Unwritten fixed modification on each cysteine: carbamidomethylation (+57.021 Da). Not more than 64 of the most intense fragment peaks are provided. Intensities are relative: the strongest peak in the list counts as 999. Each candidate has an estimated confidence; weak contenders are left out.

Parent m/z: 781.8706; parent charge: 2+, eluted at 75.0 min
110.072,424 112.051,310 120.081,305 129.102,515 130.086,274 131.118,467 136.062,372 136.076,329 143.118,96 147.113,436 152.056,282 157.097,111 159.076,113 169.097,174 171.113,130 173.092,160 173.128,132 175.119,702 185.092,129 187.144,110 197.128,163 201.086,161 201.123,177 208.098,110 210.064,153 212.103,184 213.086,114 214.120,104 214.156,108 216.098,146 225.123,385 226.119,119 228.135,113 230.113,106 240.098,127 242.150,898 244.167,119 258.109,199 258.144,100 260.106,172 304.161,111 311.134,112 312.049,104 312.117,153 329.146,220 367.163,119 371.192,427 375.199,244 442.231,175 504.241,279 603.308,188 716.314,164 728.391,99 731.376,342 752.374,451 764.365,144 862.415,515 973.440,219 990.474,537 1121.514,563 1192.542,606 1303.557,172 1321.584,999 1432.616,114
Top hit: IQEAMQMQVEAER, 0.99
PTMs: none; Error: +2.4 ppm; Backbone bonds with an ion: 11 of 12; Order not fixed by the main ion series: I1-Q2
Peak identities:
y11: 1321.58
b2: 242.15
y1: 175.12
y10: 1192.54
y9: 1121.51
y8: 990.47
y7: 862.42
b3: 371.19
b2-NH3: 225.12
y6: 731.38
y4: 504.24
y3: 375.20
int. QEA: 329.15
y8-NH3: 973.44
int. QE: 258.11
y5: 603.31
b4: 442.23
y11-H2O: 1303.56
int. MQ: 260.11
y12-H2O^2: 716.31
int. EA: 201.09
int. EA-CO: 173.09
int. QE-H2O: 240.10
y12-NH3: 1432.62
int. QV: 228.14
int. QEA-H2O: 311.13
y2: 304.16
a2: 214.16
int. QE-CO: 230.11

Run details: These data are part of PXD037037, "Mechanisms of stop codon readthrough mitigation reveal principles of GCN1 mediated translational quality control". Species in the dataset: Caenorhabditis elegans and Homo sapiens. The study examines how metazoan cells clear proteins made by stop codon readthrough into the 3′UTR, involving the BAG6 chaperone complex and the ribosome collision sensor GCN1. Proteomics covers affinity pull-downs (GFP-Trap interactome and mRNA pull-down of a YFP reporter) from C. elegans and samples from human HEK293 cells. The protease used was trypsin. Instrument and fragmentation method: Q Exactive HF, HCD.